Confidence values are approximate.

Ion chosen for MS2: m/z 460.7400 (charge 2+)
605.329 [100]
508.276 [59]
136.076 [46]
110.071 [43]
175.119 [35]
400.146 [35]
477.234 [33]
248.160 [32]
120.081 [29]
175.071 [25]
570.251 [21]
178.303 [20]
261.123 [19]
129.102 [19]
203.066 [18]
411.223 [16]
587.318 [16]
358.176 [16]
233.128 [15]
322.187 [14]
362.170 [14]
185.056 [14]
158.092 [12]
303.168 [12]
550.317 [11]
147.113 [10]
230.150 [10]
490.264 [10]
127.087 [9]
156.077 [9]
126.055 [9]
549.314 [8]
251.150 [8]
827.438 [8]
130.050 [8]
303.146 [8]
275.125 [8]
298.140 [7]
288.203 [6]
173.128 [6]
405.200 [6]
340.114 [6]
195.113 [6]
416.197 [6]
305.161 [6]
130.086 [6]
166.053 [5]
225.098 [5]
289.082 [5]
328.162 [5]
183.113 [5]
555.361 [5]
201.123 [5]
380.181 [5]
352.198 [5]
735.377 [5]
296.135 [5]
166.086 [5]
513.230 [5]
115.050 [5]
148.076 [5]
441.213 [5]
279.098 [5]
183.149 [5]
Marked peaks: y1 = 147.113 | y2 = 248.160 | y3 = 411.223 | y4 = 508.276 | y5 = 605.329 | y5 2+ = 303.168 | b2 = 203.066 | y1-H2O = 129.102 | y1-NH3 = 130.086 | y2-H2O = 230.150 | y4-H2O = 490.264 | y5-H2O = 587.318 | b2-H2O = 185.056 | b3-H2O = 298.140 | a2 = 175.071 | internal SL-CO = 173.128 | internal SL-H2O = 183.113 | internal PP = 195.113 | internal SL = 201.123 | internal PY-CO = 233.128 | internal PY = 261.123 | internal PPY = 358.176 | internal PYT = 362.170 | immonium Y = 136.076
Likeliest peptide: DSLPPYTK (99%)
Chemical formula: C42H65N9O14
Calculated mass: 919.4651 Da
Precursor error: +0.4 ppm
Intensity explained: 52%
Bond coverage: 6 of 7
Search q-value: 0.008
Stretches of unproven order: D1-S2

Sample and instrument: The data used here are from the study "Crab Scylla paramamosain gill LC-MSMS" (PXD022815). organism=Scylla paramamosain. The digest was prepared with trypsin. The peptide ions were fragmented by HCD; the mass spectrometer was Orbitrap Fusion Lumos.